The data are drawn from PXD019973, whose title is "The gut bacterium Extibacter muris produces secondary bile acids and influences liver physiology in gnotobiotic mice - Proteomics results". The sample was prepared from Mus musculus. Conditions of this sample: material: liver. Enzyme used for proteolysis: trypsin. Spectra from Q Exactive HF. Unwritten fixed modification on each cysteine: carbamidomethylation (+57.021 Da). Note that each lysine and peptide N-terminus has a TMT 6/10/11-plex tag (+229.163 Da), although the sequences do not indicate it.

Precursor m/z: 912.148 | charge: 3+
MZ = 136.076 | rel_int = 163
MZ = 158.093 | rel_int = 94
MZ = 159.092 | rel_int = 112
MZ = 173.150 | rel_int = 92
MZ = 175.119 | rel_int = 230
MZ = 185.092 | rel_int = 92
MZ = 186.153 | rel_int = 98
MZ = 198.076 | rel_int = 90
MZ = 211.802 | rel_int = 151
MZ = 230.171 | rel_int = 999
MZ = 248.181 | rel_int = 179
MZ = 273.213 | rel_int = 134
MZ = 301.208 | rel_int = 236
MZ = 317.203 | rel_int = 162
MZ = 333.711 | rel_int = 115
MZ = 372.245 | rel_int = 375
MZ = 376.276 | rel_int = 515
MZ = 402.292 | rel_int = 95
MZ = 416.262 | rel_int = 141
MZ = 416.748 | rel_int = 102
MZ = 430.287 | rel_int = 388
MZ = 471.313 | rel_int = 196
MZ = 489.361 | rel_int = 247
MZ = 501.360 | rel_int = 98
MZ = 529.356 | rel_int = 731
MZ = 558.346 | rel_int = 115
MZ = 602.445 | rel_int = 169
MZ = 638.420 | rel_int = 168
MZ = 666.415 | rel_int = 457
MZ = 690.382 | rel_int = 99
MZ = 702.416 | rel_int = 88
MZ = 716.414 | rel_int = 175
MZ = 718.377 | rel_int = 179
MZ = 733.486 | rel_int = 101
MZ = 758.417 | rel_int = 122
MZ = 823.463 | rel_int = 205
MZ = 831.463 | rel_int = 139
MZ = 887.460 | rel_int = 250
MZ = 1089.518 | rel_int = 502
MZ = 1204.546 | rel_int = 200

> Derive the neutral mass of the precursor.
Computed: 2733.422 Da. Method: (m/z − 1.00728) × 3.

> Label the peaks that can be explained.
230.171  whole tag
1089.518  y11
372.245  b2
887.460  y9
301.208  b1
175.119  y1
823.463  b11++
1204.546  y12
471.313  b3
718.377  b5
716.414  b9++
416.262  y4
831.463  b6
273.213  a1
758.417  y8
558.346  b4
159.092  immonium W
690.382  a5
158.093  y1-NH3

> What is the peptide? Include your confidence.
AAVSCLWGKVN(deam)SDEVGGEALGR (confidence 99%)

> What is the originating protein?
Hemoglobin subunit beta-1 (Hbb-b1, P02088), residues 10 to 31 (shared; other genes: 3).

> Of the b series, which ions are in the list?
b1, b2, b3, b4, b5, b6, b9 and b11.

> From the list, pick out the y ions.
y1, y4, y8, y9, y11 and y12.

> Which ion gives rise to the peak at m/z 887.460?
It is y9 at m/z 887.460: the last 9 residues (EVGGEALGR), charge 1+.